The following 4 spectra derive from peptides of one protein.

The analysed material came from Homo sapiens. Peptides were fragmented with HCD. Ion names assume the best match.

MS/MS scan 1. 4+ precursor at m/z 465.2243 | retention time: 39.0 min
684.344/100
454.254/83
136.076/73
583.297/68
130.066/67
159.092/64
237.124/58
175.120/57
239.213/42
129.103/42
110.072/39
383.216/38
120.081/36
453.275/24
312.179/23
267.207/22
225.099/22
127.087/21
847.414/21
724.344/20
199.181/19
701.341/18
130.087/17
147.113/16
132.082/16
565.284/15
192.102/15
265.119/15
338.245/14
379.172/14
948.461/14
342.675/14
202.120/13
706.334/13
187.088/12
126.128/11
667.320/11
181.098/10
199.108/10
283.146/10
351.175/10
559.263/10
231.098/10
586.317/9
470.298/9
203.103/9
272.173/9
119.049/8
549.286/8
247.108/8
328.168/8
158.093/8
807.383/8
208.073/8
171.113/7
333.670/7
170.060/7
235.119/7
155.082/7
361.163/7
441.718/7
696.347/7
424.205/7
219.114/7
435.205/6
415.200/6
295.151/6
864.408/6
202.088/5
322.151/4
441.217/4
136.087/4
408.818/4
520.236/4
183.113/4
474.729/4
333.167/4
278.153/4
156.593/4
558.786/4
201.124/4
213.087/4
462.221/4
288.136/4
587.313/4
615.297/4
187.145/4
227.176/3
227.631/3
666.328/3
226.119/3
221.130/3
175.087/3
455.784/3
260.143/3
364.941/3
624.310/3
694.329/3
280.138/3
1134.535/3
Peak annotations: y1 +R 175.120; y2 +H 312.179; y2^2+ 156.593; y3 +A 383.216; y4 +A 454.254; y4^2+ 227.631; y5 +E 583.297; y6 +T 684.344; y6^2+ 342.675; y7 +Y 847.414; y7^2+ 424.205; y8 +T 948.461; y8^2+ 474.729; y9 +W 1134.535; b2 +GP 155.082; b4 +SH 379.172; b7 +PTF 724.344; y1-NH3 158.093; y2-NH3 295.151; y4-NH3^2+ 219.114; y5-H2O 565.284; y5-H2O^2+ 283.146; y6-H2O 666.328; y6-NH3 667.320; y6-H2O^2+ 333.670; y7-H2O^2+ 415.200; b4-H2O 361.163; b6-H2O 559.263; b6-H2O^2+ 280.138; b7-H2O 706.334; a2 127.087; a7 696.347; PT-CO internal 171.113; PT-H2O internal 181.098; PT internal 199.108; TE-CO internal 203.103; TE-H2O internal 213.087; SH internal 225.099; TE internal 231.098; HP internal 235.119; TY-CO internal 237.124; TY-H2O internal 247.108; TY internal 265.119; WT internal 288.136; PSH internal 322.151; TFW internal 435.205; imm(H) 110.072; imm(F) 120.081; imm(Y) 136.076; imm(W) 159.092
Suggested sequence: GPSHPTFWTYTEAAHR
Match probability: 99%

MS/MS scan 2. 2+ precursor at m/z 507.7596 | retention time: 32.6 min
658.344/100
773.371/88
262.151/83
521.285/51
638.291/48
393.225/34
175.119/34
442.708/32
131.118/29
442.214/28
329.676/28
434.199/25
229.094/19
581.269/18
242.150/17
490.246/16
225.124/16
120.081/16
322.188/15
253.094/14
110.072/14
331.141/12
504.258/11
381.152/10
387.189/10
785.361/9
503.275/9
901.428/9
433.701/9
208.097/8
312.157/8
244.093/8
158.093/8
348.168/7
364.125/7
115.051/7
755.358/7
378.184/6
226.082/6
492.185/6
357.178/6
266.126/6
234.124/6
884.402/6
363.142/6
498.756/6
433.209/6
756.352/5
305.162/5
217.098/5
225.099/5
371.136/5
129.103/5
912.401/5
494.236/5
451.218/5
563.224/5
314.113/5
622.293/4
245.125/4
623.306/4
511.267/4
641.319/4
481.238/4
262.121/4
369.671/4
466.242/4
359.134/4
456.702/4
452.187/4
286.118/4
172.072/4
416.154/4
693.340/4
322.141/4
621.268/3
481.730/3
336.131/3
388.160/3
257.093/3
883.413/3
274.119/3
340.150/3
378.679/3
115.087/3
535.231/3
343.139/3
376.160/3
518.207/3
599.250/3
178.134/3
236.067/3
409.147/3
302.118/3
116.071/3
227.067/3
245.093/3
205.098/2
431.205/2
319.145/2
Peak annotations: y1 +R 175.119; y2 +F 322.188; y3 +A 393.225; y4 +Q 521.285; y5 +H 658.344; y5^2+ 329.676; y6 +D 773.371; y6^2+ 387.189; y7 +Q 901.428; y7^2+ 451.218; b2 +LQ 242.150; b3 +D 357.178; b4 +H 494.236; b5 +Q 622.293; y1-NH3 158.093; y2-NH3 305.162; y4-H2O 503.275; y4-NH3 504.258; y5-NH3 641.319; y6-H2O 755.358; y6-NH3 756.352; y6-H2O^2+ 378.184; y6-NH3^2+ 378.679; y7-H2O 883.413; y7-NH3 884.402; y7-H2O^2+ 442.214; y7-NH3^2+ 442.708; b2-NH3 225.124; b3-NH3 340.150; a4 466.242; prec-H2O^2+ 498.756; DH-CO internal 225.099; QD internal 244.093; DH internal 253.094; HQ internal 266.126; QDH internal 381.152; DHQA internal 452.187; imm(H) 110.072; imm(F) 120.081
Suggested sequence: LQDHQAFR
Match probability: 99%

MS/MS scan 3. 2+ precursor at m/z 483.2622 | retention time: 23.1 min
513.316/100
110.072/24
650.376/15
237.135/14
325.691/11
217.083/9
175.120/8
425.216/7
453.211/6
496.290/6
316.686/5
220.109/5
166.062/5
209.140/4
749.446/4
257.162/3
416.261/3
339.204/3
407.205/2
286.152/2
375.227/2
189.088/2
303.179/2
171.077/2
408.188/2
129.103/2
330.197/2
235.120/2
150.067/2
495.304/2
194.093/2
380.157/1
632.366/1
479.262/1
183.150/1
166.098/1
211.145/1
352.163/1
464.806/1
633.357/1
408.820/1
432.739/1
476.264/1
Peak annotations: y1 +R 175.120; y2 +Q 303.179; y3 +L 416.261; y4 +P 513.316; y4^2+ 257.162; y5 +H 650.376; y5^2+ 325.691; y6 +V 749.446; y6^2+ 375.227; y7^2+ +D 432.739; b2 +TD 217.083; b4 +VH 453.211; y2-NH3 286.152; y4-H2O 495.304; y4-NH3 496.290; a2 189.088; a4 425.216; PL-CO internal 183.150; VH-CO internal 209.140; PL internal 211.145; HP internal 235.120; VH internal 237.135; PLQ internal 339.204; DVH internal 352.163; HPLQ internal 476.264; imm(H) 110.072
Suggested sequence: TDVHPLQR
Match probability: 99%

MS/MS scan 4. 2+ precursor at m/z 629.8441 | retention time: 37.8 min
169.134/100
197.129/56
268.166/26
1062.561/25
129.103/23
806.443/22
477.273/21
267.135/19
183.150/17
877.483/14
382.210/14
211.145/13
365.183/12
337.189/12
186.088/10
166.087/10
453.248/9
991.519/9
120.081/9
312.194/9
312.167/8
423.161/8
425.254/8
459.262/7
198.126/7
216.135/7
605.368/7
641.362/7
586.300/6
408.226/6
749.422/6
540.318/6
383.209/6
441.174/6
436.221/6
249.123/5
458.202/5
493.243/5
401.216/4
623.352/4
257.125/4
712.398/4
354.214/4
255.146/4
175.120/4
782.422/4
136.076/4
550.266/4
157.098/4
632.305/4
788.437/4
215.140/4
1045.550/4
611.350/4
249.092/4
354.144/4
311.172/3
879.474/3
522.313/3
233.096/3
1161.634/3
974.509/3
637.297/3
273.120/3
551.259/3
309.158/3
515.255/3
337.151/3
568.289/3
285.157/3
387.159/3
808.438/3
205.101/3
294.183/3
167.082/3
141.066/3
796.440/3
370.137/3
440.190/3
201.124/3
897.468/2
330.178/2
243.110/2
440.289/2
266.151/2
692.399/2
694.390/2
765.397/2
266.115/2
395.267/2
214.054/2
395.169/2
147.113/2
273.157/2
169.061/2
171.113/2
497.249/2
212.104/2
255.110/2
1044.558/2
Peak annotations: y1 +F 166.087; y2 +T 267.135; y4 +PL 477.273; y5 +K 605.368; y6 +S 692.399; y7 +G 749.422; y8 +G 806.443; y9 +A 877.483; y10 +N 991.519; y11 +A 1062.561; y12 +V 1161.634; b2 +PV 197.129; b3 +A 268.166; b4 +N 382.210; b5 +A 453.248; b9 782.422; b10 +P 879.474; y2-H2O 249.123; y4-H2O 459.262; y8-H2O 788.437; y11-H2O 1044.558; b4-NH3 365.183; b5-NH3 436.221; b6-NH3 493.243; b7-NH3 550.266; b8-NH3 637.297; b9-NH3 765.397; a2 169.134; a4 354.214; a5 425.254; VA internal 171.113; PL-CO internal 183.150; AN internal 186.088; SK-H2O internal 198.126; PL internal 211.145; LT internal 215.140; SK internal 216.135; NAG internal 243.110; GSK-H2O internal 255.146; ANA internal 257.125; AGGS internal 273.120; GSK internal 273.157; VAN internal 285.157; PLT-H2O internal 294.183; PLT internal 312.194; GGSK internal 330.178; KPLT internal 440.289; imm(F) 120.081
Suggested sequence: PVANAGGSKPLTF
Match probability: 99%

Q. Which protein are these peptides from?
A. Helicase SRCAP (SRCAP, Q6ZRS2).